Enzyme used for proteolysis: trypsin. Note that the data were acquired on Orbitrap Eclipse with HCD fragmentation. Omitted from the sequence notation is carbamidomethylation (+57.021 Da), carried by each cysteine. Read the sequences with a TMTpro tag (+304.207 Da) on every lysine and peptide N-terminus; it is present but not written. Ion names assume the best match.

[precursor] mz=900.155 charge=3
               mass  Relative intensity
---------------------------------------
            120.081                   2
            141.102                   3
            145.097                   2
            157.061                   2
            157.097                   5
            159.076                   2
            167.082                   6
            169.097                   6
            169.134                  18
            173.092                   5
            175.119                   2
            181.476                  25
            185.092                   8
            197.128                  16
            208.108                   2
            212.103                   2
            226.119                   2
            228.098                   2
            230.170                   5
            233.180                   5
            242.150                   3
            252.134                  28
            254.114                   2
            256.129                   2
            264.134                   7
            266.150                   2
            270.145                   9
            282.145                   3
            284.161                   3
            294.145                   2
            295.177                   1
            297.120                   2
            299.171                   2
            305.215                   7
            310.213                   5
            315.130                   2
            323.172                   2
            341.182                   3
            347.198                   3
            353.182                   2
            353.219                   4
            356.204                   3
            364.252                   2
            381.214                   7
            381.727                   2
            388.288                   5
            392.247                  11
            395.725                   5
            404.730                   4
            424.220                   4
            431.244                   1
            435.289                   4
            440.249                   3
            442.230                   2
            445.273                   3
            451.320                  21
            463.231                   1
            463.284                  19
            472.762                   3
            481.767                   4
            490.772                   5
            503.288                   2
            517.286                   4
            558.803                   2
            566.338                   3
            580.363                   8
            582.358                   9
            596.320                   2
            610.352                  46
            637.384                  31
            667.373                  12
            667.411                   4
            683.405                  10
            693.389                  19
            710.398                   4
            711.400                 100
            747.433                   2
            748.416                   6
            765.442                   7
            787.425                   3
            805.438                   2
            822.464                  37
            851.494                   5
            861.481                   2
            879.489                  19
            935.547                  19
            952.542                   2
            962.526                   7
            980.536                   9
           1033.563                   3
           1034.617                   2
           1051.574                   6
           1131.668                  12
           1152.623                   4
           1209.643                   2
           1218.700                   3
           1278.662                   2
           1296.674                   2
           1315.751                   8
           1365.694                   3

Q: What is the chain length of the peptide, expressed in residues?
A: 22 residues.

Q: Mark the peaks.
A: 451.32 = y1 +K | 580.36 = y2 +E | 637.38 = y3 +G | 765.44 = y4 +Q | 822.46 = y5 +G | 935.55 = y6 +L | 1034.62 = y7 +V | 1131.67 = y8 +P | 566.34 = y8²⁺ | 1218.70 = y9 +S | 1315.75 = y10 +P | 392.25 = b1 +S | 463.28 = b2 +A | 610.35 = b3 +F | 711.40 = b4 +T | 879.49 = b6 +PA | 980.54 = b7 +T | 1051.57 = b8 +A | 1152.62 = b9 +T | 1209.64 = b10 +G | 1296.67 = b11 +S | 747.43 = y4-H2O | 748.42 = y4-NH3 | 805.44 = y5-NH3 | 445.27 = b2-H2O | 693.39 = b4-H2O | 861.48 = b6-H2O | 962.53 = b7-H2O | 1033.56 = b8-H2O | 1278.66 = b11-H2O | 1365.69 = b12-H2O | 364.25 = a1 | 435.29 = a2 | 582.36 = a3 | 683.41 = a4 | 851.49 = a6 | 952.54 = a7 | 141.10 = int(PA-CO) | 145.10 = int(AT-CO) | 157.10 = int(SP-CO) | 159.08 = int(TG) | 167.08 = int(SP-H2O) | 169.10 = int(PA) | 169.13 = int(PV-CO) | 173.09 = int(AT) | 185.09 = int(SP) | 197.13 = int(PV) | 252.13 = int(TPA-H2O) | 264.13 = int(PSP-H2O) | 266.15 = int(SPV-H2O) | 270.15 = int(TPA) | 282.15 = int(PSP) | 284.16 = int(SPV) | 297.12 = int(QGE-H2O) | 299.17 = int(LGQ) | 310.21 = int(PVL) | 315.13 = int(QGE) | 341.18 = int(PATA) | 381.21 = int(PSPV) | 442.23 = int(PATAT) | 120.08 = immonium F | 305.22 = whole tag

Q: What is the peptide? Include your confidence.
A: SAFTPATATGSSPSPVLGQGEK
Reliability: 99%

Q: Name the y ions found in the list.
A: y1, y2, y3, y4, y5, y6, y7, y8, y9 and y10.

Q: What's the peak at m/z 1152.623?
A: m/z: 1152.623 | Ion: b9 | Description: the first 9 residues (SAFTPATAT), charge 1+